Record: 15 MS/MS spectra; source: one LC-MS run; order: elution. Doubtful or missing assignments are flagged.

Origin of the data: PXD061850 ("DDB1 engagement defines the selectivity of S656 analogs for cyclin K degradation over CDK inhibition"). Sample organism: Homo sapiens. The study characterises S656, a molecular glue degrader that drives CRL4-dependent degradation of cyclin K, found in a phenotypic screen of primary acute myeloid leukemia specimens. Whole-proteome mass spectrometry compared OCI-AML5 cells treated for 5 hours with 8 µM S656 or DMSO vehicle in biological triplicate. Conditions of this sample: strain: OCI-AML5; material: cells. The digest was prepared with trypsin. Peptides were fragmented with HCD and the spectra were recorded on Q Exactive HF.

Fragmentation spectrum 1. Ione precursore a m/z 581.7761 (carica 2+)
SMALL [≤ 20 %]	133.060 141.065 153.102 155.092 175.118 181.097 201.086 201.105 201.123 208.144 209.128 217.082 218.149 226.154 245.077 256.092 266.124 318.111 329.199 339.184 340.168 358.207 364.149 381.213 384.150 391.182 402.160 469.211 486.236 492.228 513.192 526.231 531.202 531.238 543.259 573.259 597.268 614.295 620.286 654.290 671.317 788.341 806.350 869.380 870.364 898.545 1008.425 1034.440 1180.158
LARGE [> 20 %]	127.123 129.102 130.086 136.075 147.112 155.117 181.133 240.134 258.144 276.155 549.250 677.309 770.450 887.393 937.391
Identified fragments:
y1 +K 147.112
y2 +E 276.155
y3 +D 391.182
y4 +T 492.228
y5 +G 549.250
y6 +A 620.286
y7 +G 677.309
y8 +E 806.350
y9 +M 937.391
y10 +A 1008.425
b1 +[+26.0157]-K 155.117
b2 +A 226.154
b4 +ME 486.236
b5 +G 543.259
b6 +A 614.295
b7 +G 671.317
b9 +TD 887.393
y1-H2O 129.102
y1-NH3 130.086
y2-H2O 258.144
y5-H2O 531.238
y5-H2O(2+) 266.124
y8-H2O 788.341
b2-H2O 208.144
b2-NH3 209.128
b3-H2O 339.184
b3-NH3 340.168
b4-NH3 469.211
b5-NH3 526.231
b6-NH3 597.268
b7-NH3 654.290
b9-H2O 869.380
b9-NH3 870.364
a1 127.123
a3 329.199
prec-NH3(2+) 573.259
internal-TD 217.082
internal-DE 245.077
internal-MEG 318.111
Best match: [+26.0157]-KAMEGAGTDEK (probable)
Mods: an acetaldehyde adduct on the N-terminus
Monoisotopic mass: 1161.5336 Da
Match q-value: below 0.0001
From protein: Annexin A6 (ANXA6, P08133)
Location: 446-456
Measured neutral mass: 1161.538 Da

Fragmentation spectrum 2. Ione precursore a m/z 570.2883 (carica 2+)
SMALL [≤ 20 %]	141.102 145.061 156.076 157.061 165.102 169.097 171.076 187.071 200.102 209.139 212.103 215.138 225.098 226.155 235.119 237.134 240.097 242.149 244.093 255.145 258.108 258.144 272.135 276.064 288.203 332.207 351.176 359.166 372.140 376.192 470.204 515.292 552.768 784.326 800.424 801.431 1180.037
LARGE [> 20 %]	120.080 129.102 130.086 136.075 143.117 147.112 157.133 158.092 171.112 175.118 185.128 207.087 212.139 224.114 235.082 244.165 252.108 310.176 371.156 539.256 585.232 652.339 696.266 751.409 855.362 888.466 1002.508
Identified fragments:
y1 +R 175.118
y3 +SN 376.192
y4 +Y 539.256
y5 +L 652.339
y6 +V 751.409
y7 +H 888.466
y8 +N 1002.508
b2 +HN 252.108
y1-NH3 158.092
y2-NH3 272.135
y3-NH3 359.166
b2-NH3 235.082
b3-H2O 371.156
b3-NH3 372.140
a2 224.114
internal-NHV 351.176
imm Y 136.075
Best match: HNHVLYSNR (confident)
Mods: none
Chemical formula: C49H74N18O14
Monoisotopic mass: 1138.5632 Da
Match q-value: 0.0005
From protein: Stress-induced-phosphoprotein 1 (STIP1, P31948)
Location: 36-44
Measured neutral mass: 1138.562 Da
Termini: one end was not made by the enzyme

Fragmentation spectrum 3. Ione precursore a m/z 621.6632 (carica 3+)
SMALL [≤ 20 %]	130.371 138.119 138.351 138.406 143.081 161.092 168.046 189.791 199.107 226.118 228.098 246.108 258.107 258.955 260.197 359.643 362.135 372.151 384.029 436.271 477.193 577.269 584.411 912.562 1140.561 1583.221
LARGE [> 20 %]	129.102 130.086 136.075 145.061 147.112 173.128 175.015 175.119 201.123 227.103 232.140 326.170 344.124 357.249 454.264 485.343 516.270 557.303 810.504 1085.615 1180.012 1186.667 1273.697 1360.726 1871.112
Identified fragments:
y1 +K 147.112
y2 +L 260.197
y3 +P 357.249
y4 +K 485.343
y5 +V 584.411
y7 +PE 810.504
y10 +SST 1085.615
y11 +T 1186.667
y12 +S 1273.697
y13 +S 1360.726
b2 +IS 201.123
y1-H2O 129.102
y1-NH3 130.086
a2 173.128
internal-SSA-H2O 228.098
internal-SSA 246.108
internal-PEV 326.170
internal-PEVK 454.264
Best match: ISGSSASSTSSTPEVKPLK (confident)
Mods: none
Chemical formula: C78H135N21O31
Monoisotopic mass: 1861.9633 Da
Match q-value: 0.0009
From protein: Arf-GAP domain and FG repeat-containing protein 1 (AGFG1, P52594)
Location: 143-161
Measured neutral mass: 1861.968 Da
Termini: one end was not made by the enzyme

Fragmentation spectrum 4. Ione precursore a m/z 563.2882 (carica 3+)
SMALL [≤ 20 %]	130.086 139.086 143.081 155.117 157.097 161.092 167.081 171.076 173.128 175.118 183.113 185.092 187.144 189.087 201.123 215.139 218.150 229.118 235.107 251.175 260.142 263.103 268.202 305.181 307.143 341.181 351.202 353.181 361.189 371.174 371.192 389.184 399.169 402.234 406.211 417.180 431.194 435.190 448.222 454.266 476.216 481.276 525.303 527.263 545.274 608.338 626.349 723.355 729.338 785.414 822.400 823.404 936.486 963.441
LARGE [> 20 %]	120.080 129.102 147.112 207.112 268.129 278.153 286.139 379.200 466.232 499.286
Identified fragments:
y1 +K 147.112
y2 +A 218.150
y3 +S 305.181
y4 +P 402.234
y5 +P 499.286
y7 +DD 729.338
y9 +SF 963.441
b2 +[+26.0157]-LK 268.202
b4 +GE 454.266
b5 +A 525.303
b6 +T 626.349
y1-H2O 129.102
y1-NH3 130.086
y2-NH3 201.123
y5-H2O 481.276
b2-NH3 251.175
b6-H2O 608.338
internal-PPSA 353.181
imm F 120.080
Best match: [+26.0157]-LKGEATVSFDDPPSAK (probable)
Mods: an acetaldehyde adduct on the N-terminus
Monoisotopic mass: 1686.8465 Da
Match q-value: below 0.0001
From protein: RNA-binding protein FUS (FUS, P35637)
Location: 333-348
Measured neutral mass: 1686.843 Da

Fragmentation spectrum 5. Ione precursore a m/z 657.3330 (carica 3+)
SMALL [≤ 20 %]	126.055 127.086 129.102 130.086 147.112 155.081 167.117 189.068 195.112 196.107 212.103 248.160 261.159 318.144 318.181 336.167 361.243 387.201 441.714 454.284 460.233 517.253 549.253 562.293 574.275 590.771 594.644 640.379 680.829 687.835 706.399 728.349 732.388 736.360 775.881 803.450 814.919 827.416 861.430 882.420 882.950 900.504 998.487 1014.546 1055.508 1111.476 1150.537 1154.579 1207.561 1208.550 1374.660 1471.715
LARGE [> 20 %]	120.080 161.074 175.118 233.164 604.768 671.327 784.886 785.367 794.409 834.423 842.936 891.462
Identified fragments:
y1 +R 175.118
y4 +PMG 460.233
y5 +G 517.253
y6 +G 574.275
y7 +P 671.327
y7(2+) 336.167
y8 +G 728.349
y9 +G 785.367
y10 +P 882.420
y10(2+) 441.714
y14 1150.537
y15 +G 1207.561
y18(2+) +PLR[+14.0157] 794.409
y19(2+) +P 842.936
y19(3+) 562.293
y20(2+) +P 891.462
y20(3+) 594.644
b2 +GM 189.068
y16-NH3(2+) 680.829
y19-NH3(2+) 834.423
y20-NH3(2+) 882.950
a2 161.074
internal-GP-CO 127.086
internal-GP 155.081
internal-PP-CO 167.117
internal-PP 195.112
internal-GGP 212.103
Best match: GMPPPLR[+14.0157]GGPGGPGGPGGPMGR (probable)
Mods: methylation on R7
Chemical formula: C84H136N28O23S2
Monoisotopic mass: 1968.9775 Da
From protein: RNA-binding protein EWS (EWSR1, Q01844)
Location: 465-486
Measured neutral mass: 1968.977 Da

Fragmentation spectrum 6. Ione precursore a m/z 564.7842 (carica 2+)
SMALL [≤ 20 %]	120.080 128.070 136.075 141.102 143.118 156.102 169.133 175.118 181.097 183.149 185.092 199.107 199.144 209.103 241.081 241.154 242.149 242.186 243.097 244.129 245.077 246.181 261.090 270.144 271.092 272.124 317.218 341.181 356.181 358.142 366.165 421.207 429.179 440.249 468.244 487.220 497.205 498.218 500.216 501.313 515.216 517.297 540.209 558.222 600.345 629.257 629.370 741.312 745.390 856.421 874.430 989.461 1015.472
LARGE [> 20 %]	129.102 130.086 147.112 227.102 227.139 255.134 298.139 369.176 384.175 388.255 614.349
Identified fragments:
y1 +K 147.112
y2 +V 246.181
y3 +A 317.218
y4 +A 388.255
y5 +E 517.297
y6 +P 614.349
y7 +M 745.390
y8 +E 874.430
y9 +D 989.461
b2 +[+26.0157]-ID 255.134
b3 +E 384.175
b4 +M 515.216
b6 +PE 741.312
y1-H2O 129.102
y1-NH3 130.086
y8-H2O 856.421
b3-H2O 366.165
b4-H2O 497.205
a2 227.139
a3 356.181
a4 487.220
internal-PE-CO 199.107
internal-PE 227.102
internal-AAV 242.149
internal-DE 245.077
internal-EM 261.090
internal-EAA 272.124
internal-PEA 298.139
internal-EMP 358.142
internal-PEAA 369.176
internal-MPEA 429.179
internal-PEAAV 468.244
Best match: [+26.0157]-IDEMPEAAVK (probable)
Mods: an acetaldehyde adduct on the N-terminus
Monoisotopic mass: 1127.5533 Da
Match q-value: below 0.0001
From protein: Hepatoma-derived growth factor (HDGF, P51858)
Location: 30-39
Measured neutral mass: 1127.554 Da

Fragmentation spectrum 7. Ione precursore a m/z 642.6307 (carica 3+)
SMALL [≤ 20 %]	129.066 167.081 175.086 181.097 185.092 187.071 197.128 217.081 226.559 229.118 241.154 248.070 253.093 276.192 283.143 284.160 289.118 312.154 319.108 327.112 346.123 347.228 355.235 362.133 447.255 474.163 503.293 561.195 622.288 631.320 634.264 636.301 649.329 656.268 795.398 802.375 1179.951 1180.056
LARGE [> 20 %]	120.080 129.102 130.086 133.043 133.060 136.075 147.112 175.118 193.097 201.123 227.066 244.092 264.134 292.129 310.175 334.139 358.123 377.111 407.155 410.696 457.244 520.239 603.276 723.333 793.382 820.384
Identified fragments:
y1 +K 147.112
y3 +SL 347.228
y5 +C[+57.0215]E 636.301
y6 +S 723.333
y7 +P 820.384
y7(2+) 410.696
b2 +[+57.0215]-YA 292.129
b3 +D 407.155
b4 +L 520.239
y1-H2O 129.102
y1-NH3 130.086
y7-H2O 802.375
b5-H2O 603.276
a1 193.097
a2 264.134
internal-TED 346.123
internal-SC[+57.0215]E 377.111
internal-PSC[+57.0215]E 474.163
internal-PSC[+57.0215]ES 561.195
imm C(cam) 133.043
imm Y 136.075
Best match: [+57.0215]-YADLTEDQLPSC[+57.0215]ESLK (likely)
Measured neutral mass: 1924.870 Da

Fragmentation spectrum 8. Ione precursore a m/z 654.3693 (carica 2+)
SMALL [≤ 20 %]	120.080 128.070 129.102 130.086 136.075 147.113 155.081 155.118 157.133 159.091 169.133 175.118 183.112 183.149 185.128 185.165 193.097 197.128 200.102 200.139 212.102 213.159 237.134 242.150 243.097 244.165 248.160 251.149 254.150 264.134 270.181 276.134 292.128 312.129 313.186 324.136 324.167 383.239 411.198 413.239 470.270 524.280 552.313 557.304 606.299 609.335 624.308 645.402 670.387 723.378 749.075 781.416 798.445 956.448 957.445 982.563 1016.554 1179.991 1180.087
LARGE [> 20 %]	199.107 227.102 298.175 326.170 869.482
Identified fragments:
y1 +K 147.113
y3 +HV 383.239
y4 +S 470.270
y5 +S 557.304
y6 +I 670.387
y7 +Q 798.445
y8 +A 869.482
y9 +I 982.563
b2 +[+26.0157]-EA 227.102
b3 +V 326.170
y1-H2O 129.102
y1-NH3 130.086
y7-NH3 781.416
a1 128.070
a2 199.107
a3 298.175
internal-IA-CO 157.133
internal-IA 185.128
internal-VI-CO 185.165
internal-AQ 200.102
internal-VI 213.159
internal-HV 237.134
internal-QI 242.150
internal-SSH 312.129
internal-IAQ 313.186
internal-SHV 324.167
internal-SSHV 411.198
Best match: [+26.0157]-EAVIAQISSHVK (probable)
Mods: an acetaldehyde adduct on the N-terminus
Monoisotopic mass: 1306.7245 Da
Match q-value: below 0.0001
From protein: Disintegrin and metalloproteinase domain-containing protein 10 (ADAM10, O14672)
Location: 240-251
Measured neutral mass: 1306.724 Da

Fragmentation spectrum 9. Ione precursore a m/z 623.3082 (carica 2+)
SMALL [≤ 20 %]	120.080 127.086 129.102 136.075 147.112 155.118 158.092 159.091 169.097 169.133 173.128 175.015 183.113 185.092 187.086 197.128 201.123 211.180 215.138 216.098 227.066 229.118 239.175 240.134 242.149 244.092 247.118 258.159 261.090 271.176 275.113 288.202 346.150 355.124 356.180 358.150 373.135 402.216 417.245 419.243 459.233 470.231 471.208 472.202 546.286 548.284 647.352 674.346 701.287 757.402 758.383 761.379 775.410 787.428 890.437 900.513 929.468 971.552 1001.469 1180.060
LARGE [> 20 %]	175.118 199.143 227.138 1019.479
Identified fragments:
y1 +R 175.118
y2 +L 288.202
y3 +M 419.243
y4 +E 548.284
y5 +V 647.352
y6 +Q 775.410
y7 +D 890.437
y8 +E 1019.479
b2 +[+26.0157]-SL 227.138
b3 +E 356.180
b4 +D 471.208
y1-NH3 158.092
y2-NH3 271.176
y3-NH3 402.216
y6-H2O 757.402
y6-NH3 758.383
y8-H2O 1001.469
a2 199.143
internal-VE-CO 201.123
internal-DQ-CO 216.098
internal-VE 229.118
internal-DQ 244.092
internal-EM 261.090
internal-EDQ-H2O 355.124
internal-EDQ 373.135
internal-EDQV 472.202
Best match: [+26.0157]-SLEDQVEMLR (likely)
Measured neutral mass: 1244.602 Da

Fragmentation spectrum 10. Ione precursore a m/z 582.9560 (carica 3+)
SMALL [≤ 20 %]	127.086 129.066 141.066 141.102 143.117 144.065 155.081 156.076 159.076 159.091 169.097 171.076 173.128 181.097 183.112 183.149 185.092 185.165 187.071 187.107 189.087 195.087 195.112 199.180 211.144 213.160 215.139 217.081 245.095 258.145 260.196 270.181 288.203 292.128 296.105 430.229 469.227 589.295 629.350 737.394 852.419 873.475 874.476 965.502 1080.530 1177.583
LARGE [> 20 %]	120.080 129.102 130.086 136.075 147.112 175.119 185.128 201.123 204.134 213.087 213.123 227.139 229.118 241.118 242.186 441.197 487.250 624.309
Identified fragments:
y1 +K 147.112
y2 +G 204.134
y4 +PE 430.229
y5 +G 487.250
y6 +H 624.309
y7 +I 737.394
y8 +D 852.419
y9 +I 965.502
y10 +D 1080.530
y11 +P 1177.583
y11(2+) 589.295
b2 +[+26.0157]-VD 241.118
b4 +ID 469.227
y1-H2O 129.102
y1-NH3 130.086
y2-NH3 187.107
a2 213.123
internal-PDID 441.197
Best match: [+26.0157]-VDIDTPDIDIHGPEGK (probable)
Mods: an acetaldehyde adduct on the N-terminus
Monoisotopic mass: 1745.8472 Da
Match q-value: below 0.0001
From protein: Neuroblast differentiation-associated protein AHNAK (AHNAK, Q09666)
Location: 4096-4111
Measured neutral mass: 1745.846 Da

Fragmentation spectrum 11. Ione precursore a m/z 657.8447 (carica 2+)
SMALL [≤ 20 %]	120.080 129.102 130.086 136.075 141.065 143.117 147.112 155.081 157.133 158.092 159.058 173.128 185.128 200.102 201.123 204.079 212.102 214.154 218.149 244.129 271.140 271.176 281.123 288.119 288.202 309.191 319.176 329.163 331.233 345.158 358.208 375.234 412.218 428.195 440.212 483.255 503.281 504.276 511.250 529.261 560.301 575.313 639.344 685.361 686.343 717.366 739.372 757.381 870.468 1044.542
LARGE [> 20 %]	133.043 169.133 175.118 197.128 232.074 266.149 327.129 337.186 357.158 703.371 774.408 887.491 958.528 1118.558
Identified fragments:
y1 +R 175.118
y2 +L 288.202
y3 +S 375.234
y4 +E 504.276
y5 +A 575.313
y6 +Q 703.371
y7 +A 774.408
y8 +I 887.491
y9 +A 958.528
y10 +C[+57.0215] 1118.558
b2 +[+26.0157]-GL 197.128
b3 +C[+57.0215] 357.158
b4 +A 428.195
y1-NH3 158.092
y2-NH3 271.176
y3-NH3 358.208
y6-H2O 685.361
y6-NH3 686.343
y7-NH3 757.381
y8-NH3 870.468
a2 169.133
a3 329.163
internal-AI-CO 157.133
internal-SL-CO 173.128
internal-AI 185.128
internal-AQ 200.102
internal-SL 201.123
internal-C[+57.0215]A-CO 204.079
internal-C[+57.0215]A 232.074
internal-AQA 271.140
internal-AES 288.119
internal-LC[+57.0215]A 345.158
imm C(cam) 133.043
Best match: [+26.0157]-GLC[+57.0215]AIAQAESLR (probable)
Mods: an acetaldehyde adduct on the N-terminus and carbamidomethylation on C3
Monoisotopic mass: 1313.6762 Da
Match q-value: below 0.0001
From protein: Small ribosomal subunit protein uS3 (RPS3, P23396)
Location: 95-106
Measured neutral mass: 1313.675 Da

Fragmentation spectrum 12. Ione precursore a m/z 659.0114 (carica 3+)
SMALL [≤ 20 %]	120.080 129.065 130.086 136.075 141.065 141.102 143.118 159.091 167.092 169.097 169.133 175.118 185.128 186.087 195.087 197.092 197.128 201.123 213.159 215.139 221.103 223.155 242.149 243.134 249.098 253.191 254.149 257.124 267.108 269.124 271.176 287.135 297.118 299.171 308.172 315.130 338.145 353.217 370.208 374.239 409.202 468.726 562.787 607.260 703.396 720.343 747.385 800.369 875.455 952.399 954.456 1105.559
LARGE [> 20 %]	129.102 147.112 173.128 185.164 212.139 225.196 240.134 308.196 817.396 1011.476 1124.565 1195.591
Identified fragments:
y1 +R 175.118
y6 607.260
y7 +L 720.343
y8 +P 817.396
y8(2+) 409.202
y9 +H 954.456
y10 +G 1011.476
y11 +L 1124.565
y11(2+) 562.787
y12 +A 1195.591
y16(2+) 747.385
b2 +[+26.0157]-VN 240.134
b3 +I 353.217
y5-NH3(2+) 267.108
y8-NH3 800.369
y9-H2O(2+) 468.726
a2 212.139
internal-GA 129.065
internal-GH-CO 167.092
internal-AI 185.128
internal-GGA 186.087
internal-GH 195.087
internal-IE-CO 215.139
internal-GAI 242.149
internal-IE 243.134
internal-GGAI 299.171
internal-LGH 308.172
internal-EGGA 315.130
Best match: [+26.0157]-VNIEGGAIALGHPLGASGC[+57.0215]R (probable)
Mods: an acetaldehyde adduct on the N-terminus and carbamidomethylation on C19
Monoisotopic mass: 1974.0105 Da
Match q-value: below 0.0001
From protein: Acetyl-CoA acetyltransferase, cytosolic (ACAT2, Q9BWD1)
Location: 342-361
Measured neutral mass: 1974.012 Da

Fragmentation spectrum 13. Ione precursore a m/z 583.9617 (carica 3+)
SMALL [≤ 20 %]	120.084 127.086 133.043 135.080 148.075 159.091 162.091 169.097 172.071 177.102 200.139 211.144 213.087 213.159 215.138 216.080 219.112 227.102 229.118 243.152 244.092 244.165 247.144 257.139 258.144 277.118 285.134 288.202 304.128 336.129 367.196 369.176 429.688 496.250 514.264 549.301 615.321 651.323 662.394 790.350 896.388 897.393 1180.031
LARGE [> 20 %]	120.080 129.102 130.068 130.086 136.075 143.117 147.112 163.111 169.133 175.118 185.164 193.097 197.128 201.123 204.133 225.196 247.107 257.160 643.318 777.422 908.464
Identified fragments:
y1 +K 147.112
y2 +G 204.133
y3 +Y 367.196
y4 +F 514.264
y5 +H 651.323
b4 496.250
b5 +F 643.318
b6 +M[+15.9949] 790.350
y1-H2O 129.102
y1-NH3 130.086
a5 615.321
imm F 120.080
imm Y 136.075
Best match: [+26.0157]-SRPEFM[+15.9949]LPVHFYGK (likely)
Measured neutral mass: 1748.863 Da

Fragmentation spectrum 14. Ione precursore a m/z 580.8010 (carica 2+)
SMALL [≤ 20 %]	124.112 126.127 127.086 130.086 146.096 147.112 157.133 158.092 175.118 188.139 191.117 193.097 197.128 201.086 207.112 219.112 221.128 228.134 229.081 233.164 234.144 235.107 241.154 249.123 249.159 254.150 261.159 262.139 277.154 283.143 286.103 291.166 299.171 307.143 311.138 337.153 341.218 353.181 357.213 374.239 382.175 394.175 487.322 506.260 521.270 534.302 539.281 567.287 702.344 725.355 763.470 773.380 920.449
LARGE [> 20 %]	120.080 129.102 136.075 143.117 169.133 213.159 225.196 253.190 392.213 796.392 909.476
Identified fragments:
y1 +K 147.112
y2 +S 234.144
y3 +G 291.166
y4 +T 392.213
y5 +F 539.281
y6 +Y 702.344
y7 +A 773.380
y8 +F 920.449
b2 +[+26.0157]-TI 241.154
y1-H2O 129.102
y1-NH3 130.086
y5-H2O 521.270
a2 213.159
internal-FA-CO 191.117
internal-AY-CO 207.112
internal-FA 219.112
internal-FT-CO 221.128
internal-IF-CO 233.164
internal-AY 235.107
internal-FT 249.123
internal-IF 261.159
internal-YF-CO 283.143
internal-YF 311.138
internal-FAY 382.175
imm F 120.080
imm Y 136.075
Best match: [+26.0157]-TIFAYFTGSK (probable)
Mods: an acetaldehyde adduct on the N-terminus
Monoisotopic mass: 1159.5914 Da
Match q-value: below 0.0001
From protein: Thioredoxin domain-containing protein 17 (TXNDC17, Q9BRA2)
Location: 26-35
Measured neutral mass: 1159.587 Da

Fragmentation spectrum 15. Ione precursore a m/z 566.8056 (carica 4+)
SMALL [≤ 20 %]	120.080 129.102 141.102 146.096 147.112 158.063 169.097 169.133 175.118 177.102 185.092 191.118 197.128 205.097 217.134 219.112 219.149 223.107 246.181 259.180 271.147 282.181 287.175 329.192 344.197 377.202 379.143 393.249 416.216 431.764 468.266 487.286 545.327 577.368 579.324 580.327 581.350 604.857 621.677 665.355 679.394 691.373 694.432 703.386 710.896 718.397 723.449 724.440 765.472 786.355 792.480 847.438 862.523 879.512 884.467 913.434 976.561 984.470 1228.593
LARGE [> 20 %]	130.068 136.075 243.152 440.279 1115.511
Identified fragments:
y1 +R 175.118
y3 +PG 329.192
y4(2+) +R 243.152
y8(2+) 440.279
y11(2+) +TLD 604.857
y13(2+) +PD 710.896
y17(3+) 621.677
y18(3+) +M 665.355
b1 +[+26.0157]-M 158.063
b2 +I 271.147
y4-NH3 468.266
y5-NH3 581.350
y6-NH3 694.432
y7-NH3 765.472
y8-NH3 862.523
y8-NH3(2+) 431.764
y9-H2O 976.561
y10-H2O(2+) 545.327
a1 130.068
internal-PA-CO 141.102
internal-PA 169.097
internal-PAL 282.181
Best match: [+26.0157]-MIMATNRPDTLDPALLRPGR (possible)
Measured neutral mass: 2263.193 Da